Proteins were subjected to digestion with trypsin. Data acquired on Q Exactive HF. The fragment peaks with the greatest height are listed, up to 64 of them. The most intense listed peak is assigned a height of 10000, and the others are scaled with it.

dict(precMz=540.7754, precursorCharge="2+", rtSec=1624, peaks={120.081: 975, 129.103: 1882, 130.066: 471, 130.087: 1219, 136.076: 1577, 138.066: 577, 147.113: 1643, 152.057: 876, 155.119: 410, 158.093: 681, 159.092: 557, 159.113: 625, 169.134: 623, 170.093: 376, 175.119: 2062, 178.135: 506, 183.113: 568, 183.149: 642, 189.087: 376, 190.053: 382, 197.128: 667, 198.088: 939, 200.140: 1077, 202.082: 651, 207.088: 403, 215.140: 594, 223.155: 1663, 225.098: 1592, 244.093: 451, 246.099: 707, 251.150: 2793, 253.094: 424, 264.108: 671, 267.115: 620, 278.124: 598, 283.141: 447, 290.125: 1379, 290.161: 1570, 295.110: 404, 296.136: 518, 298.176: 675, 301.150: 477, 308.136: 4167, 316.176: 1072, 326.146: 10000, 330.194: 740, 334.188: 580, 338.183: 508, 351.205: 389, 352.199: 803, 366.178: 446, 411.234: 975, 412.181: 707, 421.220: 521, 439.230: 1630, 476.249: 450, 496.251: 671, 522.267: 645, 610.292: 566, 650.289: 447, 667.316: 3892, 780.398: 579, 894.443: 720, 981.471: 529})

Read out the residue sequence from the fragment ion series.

The precursor ion at m/z 540.7754 carries charge 2+, so its neutral mass is 1079.536 Da.

Series: y; read from: C-terminus; start: water plus a proton (19.018):
y1 175.119: +156.101 = R
y ion 496.251: +321.132 = a gap, not read here
y ion 610.292: +114.041 = N
y ion 667.316: +57.024 = G
y ion 780.398: +113.082 = L/I
y ion 894.443: +114.045 = N
y ion 981.471: +87.028 = S
Last y -> MH+ (whole peptide): 99.07 = V

So far the sequence reads VSNLGN[321.132]R, with masses in place of the unread parts. Leu and Ile weigh the same, so both are written L.

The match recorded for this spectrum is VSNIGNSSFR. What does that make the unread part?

321.132: SSF, 321.132 by calculation
Whole peptide: calculated 1079.536 Da, measured 1079.536.

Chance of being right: 0.99
Matched peaks: 175.12: y1; 496.25: y4; 610.29: y5; 667.32: y6; 780.40: y7; 894.44: y8; 981.47: y9; 301.15: b3; 158.09: y1-17; 650.29: y6-17; 283.14: b3-18; 159.11: a2; 120.08: imm F